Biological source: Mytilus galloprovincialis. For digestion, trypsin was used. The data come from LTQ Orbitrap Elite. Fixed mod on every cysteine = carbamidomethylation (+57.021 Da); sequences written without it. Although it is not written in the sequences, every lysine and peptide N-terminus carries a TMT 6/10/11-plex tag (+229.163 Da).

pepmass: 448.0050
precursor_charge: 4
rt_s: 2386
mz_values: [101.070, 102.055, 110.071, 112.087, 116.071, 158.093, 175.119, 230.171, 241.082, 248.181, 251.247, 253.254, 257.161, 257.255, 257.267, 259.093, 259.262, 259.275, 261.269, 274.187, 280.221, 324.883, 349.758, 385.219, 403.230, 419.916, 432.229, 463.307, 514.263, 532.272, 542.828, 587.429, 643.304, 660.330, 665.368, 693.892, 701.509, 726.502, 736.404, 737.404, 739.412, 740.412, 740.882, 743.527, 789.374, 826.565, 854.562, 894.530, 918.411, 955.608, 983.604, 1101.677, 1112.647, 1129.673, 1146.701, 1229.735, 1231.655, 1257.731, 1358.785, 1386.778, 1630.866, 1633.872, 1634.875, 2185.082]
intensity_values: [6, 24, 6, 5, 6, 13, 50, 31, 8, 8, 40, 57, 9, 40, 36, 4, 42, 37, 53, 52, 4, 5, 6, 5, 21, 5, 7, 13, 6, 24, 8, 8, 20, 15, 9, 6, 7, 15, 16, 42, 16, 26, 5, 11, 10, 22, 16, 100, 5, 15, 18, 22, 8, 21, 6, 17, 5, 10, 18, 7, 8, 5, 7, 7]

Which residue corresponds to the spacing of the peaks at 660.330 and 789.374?
Gap: 129.044 | Match: glutamate (E) | Residue mass: 129.043

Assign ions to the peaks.
m/z 175.119: y1
m/z 274.187: y2
m/z 403.230: y3
m/z 532.272: y4
m/z 660.330: y5
m/z 789.374: y6
m/z 918.411: y7
m/z 587.429: b1
m/z 743.527: b2
m/z 1129.673: b5
m/z 1257.731: b6
m/z 419.916: b6+++
m/z 1386.778: b7
m/z 693.892: b7++
m/z 158.093: y1-NH3
m/z 257.161: y2-NH3
m/z 385.219: y3-H2O
m/z 514.263: y4-H2O
m/z 643.304: y5-NH3
m/z 726.502: b2-NH3
m/z 854.562: b3-NH3
m/z 983.604: b4-NH3
m/z 1112.647: b5-NH3
m/z 1101.677: a5
m/z 1229.735: a6
m/z 1358.785: a7
m/z 101.070: imm. Q
m/z 102.055: imm. E
m/z 112.087: imm. R-NH3
m/z 230.171: whole tag

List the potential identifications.
1) KRQEEQEEVR - confident

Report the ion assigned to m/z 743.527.
Peak at m/z 743.527, assigned b2: the first 2 residues (KR), charge 1+.

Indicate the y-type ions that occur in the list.
y1, y2, y3, y4, y5, y6 and y7.

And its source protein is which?
FAS-associated factor 2 (MGAL_10B071324, A0A8B6F1Y8), residues 311 to 320 (not unique: other genes encoding it, 1).

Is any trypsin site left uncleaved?
The enzyme failed to cut after K1 and R2, giving a count of 2.